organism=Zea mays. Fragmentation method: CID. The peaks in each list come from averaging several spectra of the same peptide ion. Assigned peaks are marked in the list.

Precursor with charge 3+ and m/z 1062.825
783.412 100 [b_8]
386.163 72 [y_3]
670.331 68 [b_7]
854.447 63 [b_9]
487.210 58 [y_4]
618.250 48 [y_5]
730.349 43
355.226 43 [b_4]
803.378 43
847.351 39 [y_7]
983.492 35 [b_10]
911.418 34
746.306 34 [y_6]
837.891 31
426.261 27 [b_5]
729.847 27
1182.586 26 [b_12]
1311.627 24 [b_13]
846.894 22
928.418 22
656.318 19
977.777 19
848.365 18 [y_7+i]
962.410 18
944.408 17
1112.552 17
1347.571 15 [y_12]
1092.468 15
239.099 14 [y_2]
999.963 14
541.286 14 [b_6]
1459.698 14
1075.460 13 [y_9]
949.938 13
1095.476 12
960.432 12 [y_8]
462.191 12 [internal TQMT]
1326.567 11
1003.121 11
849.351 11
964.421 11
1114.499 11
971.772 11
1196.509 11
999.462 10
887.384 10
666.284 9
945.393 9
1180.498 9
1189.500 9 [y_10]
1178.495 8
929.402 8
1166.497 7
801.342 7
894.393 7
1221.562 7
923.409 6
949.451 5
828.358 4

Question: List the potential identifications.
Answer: AALVADEIAEQAEFFSFGTNDLTQMTFGY
P(correct): 99%

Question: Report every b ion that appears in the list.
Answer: b4, b5, b6, b7, b8, b9, b10, b12 and b13.